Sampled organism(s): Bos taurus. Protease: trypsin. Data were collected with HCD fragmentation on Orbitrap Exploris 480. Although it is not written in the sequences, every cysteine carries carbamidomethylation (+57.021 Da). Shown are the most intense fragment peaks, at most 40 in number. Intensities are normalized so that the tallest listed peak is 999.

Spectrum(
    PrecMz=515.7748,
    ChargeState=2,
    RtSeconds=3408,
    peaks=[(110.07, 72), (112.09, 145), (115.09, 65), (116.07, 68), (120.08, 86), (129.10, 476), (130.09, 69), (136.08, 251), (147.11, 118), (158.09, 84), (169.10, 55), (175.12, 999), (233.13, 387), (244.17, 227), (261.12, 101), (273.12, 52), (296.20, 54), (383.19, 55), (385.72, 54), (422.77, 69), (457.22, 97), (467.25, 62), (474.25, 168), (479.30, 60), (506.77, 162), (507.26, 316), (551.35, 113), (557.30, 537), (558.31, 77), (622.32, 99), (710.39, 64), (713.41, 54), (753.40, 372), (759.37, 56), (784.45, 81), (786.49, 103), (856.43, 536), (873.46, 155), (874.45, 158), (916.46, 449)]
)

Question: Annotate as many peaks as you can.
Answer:
112.09  imm R-NH3
136.08  imm Y
158.09  y1-NH3
169.10  int(PA)
175.12  y1
233.13  a2
261.12  b2
273.12  y2-NH3
383.19  int(PAVD)
385.72  y7^2
457.22  b4-NH3
467.25  y8^2
474.25  b4
506.77  p-H2O^2
507.26  p-NH3^2
557.30  y5
713.41  y6
753.40  y7-NH3
856.43  b8
916.46  y8-NH3

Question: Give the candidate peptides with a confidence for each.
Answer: PYGRPAVDR
Probability correct: 99%
Alternative assignments: none

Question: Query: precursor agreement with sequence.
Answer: Compared with the calculated m/z (515.7751), the error amounts to -0.5 ppm.

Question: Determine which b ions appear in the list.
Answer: b2, b4 and b8.